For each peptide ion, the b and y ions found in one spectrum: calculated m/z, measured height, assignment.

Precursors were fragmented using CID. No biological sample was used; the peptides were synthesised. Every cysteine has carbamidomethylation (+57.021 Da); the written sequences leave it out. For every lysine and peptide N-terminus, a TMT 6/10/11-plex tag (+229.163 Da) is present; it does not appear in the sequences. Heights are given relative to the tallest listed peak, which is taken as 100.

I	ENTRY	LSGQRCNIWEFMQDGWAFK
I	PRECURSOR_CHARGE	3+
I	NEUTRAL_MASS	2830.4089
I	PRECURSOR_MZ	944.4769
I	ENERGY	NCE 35
{343.254, 5%} b1
{376.276, 18%} y1
{386.237, 1%} b5++
{430.286, 2%} b2
{487.308, 2%} b3
{523.344, 26%} y2
{579.816, 7%} b8++
{594.381, 24%} y3
{606.308, 2%} y8++
{615.366, 2%} b4
{672.856, 10%} b9++
{679.842, 2%} y9++
{737.377, 52%} b10++
{744.363, 2%} y10++
{771.467, 2%} b5
{780.461, 12%} y4
{810.911, 38%} b11++
{837.482, 59%} y5
{876.432, 24%} b12++
{893.945, 5%} y12++
{931.498, 2%} b6
{952.509, 10%} y6
{997.974, 100%} b14++
{1026.485, 23%} b15++
{1030.982, 2%} y14++
{1045.541, 3%} b7
{1080.568, 9%} y7
{1109.032, 2%} y15++
{1119.525, 22%} b16++
{1155.043, 21%} b17++
{1158.625, 8%} b8
{1173.062, 1%} y16++
{1201.572, 3%} y17++
{1211.608, 8%} y8
{1228.578, 9%} b18++
{1245.088, 12%} y18++
{1344.704, 4%} b9
{1358.677, 7%} y9
{1473.747, 6%} b10
{1487.719, 2%} y10
{1620.815, 2%} b11
{1673.798, 1%} y11
{1751.856, 1%} b12

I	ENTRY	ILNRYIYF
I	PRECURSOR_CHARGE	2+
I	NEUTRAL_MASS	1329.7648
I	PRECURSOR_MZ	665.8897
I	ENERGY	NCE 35
{329.150, 18%} y2
{343.254, 23%} b1
{363.745, 29%} b4++
{445.276, 19%} b5++
{456.338, 10%} b2
{494.766, 2%} y7++
{501.819, 48%} b6++
{570.381, 15%} b3
{583.350, 100%} b7++
{605.297, 3%} y4
{726.482, 5%} b4
{761.398, 3%} y5
{875.441, 10%} y6
{889.546, 3%} b5
{988.525, 33%} y7
{1002.630, 17%} b6
{1165.693, 3%} b7

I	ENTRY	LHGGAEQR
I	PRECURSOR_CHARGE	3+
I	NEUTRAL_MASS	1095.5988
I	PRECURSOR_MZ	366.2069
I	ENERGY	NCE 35
{175.119, 8%} y1
{216.614, 2%} y3++
{240.660, 100%} b2++
{252.132, 8%} y4++
{269.171, 33%} b3++
{280.643, 3%} y5++
{297.682, 63%} b4++
{303.178, 68%} y2
{309.154, 20%} y6++
{333.200, 42%} b5++
{343.254, 51%} b1
{377.683, 5%} y7++
{397.722, 73%} b6++
{432.220, 28%} y3
{461.751, 16%} b7++
{480.313, 44%} b2
{503.257, 22%} y4
{537.335, 3%} b3
{560.279, 29%} y5
{594.356, 3%} b4
{617.300, 65%} y6
{665.393, 3%} b5
{794.436, 1%} b6

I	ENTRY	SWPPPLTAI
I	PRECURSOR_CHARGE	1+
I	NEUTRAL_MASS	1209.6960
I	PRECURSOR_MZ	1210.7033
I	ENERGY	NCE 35
{503.282, 11%} b2
{514.324, 3%} y5
{600.334, 3%} b3
{611.376, 15%} y6
{697.387, 1%} b4
{708.429, 100%} y7
{894.508, 15%} y8
{907.524, 7%} b6
{1008.572, 16%} b7
{1079.609, 19%} b8

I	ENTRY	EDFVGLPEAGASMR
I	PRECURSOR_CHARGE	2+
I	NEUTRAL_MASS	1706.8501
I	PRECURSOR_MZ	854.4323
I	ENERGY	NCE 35
{306.159, 1%} y2
{359.213, 16%} b1
{393.191, 2%} y3
{464.229, 2%} y4
{474.240, 100%} b2
{521.250, 5%} y5
{592.287, 58%} y6
{621.308, 49%} b3
{720.377, 42%} b4
{721.330, 15%} y7
{777.398, 60%} b5
{818.383, 88%} y8
{890.482, 82%} b6
{931.467, 13%} y9
{987.535, 3%} b7
{988.488, 76%} y10
{1087.556, 28%} y11
{1116.578, 29%} b8
{1187.615, 6%} b9
{1234.625, 79%} y12
{1244.636, 4%} b10
{1315.673, 6%} b11
{1349.652, 18%} y13
{1402.705, 3%} b12
{1533.746, 5%} b13

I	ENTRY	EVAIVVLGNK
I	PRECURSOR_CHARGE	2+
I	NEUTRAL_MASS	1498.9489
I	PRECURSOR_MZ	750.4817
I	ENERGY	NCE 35
{359.213, 35%} b1
{376.276, 15%} y1
{458.281, 37%} b2
{490.319, 17%} y2
{529.318, 57%} b3
{547.340, 89%} y3
{642.402, 87%} b4
{660.424, 64%} y4
{741.471, 100%} b5
{759.493, 54%} y5
{840.539, 71%} b6
{858.561, 76%} y6
{953.623, 50%} b7
{971.645, 30%} y7
{1010.645, 14%} b8
{1042.682, 50%} y8
{1124.688, 8%} b9
{1141.751, 24%} y9

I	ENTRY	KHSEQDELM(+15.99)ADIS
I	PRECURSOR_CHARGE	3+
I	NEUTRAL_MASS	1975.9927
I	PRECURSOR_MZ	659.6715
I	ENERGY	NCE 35
{587.428, 100%} b1
{592.327, 2%} b6++
{713.391, 6%} b8++
{786.908, 8%} b9++
{822.427, 7%} b10++
{879.940, 57%} b11++

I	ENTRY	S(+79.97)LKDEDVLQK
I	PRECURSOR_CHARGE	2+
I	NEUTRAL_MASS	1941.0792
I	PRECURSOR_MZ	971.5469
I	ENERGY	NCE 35
{376.276, 45%} y1
{397.169, 7%} b1
{504.334, 14%} y2
{538.295, 3%} y7++
{556.294, 11%} b5++
{613.807, 3%} b6++
{617.418, 23%} y3
{663.341, 2%} b7++
{716.487, 100%} y4
{719.883, 13%} b8++
{773.466, 68%} y9++
{783.913, 77%} b9++
{831.514, 28%} y5
{867.510, 27%} b3
{960.556, 39%} y6
{982.537, 12%} b4
{1075.583, 22%} y7
{1111.580, 11%} b5
{1226.607, 30%} b6
{1325.675, 7%} b7
{1432.841, 5%} y8
{1438.760, 7%} b8
{1545.925, 10%} y9
{1566.818, 13%} b9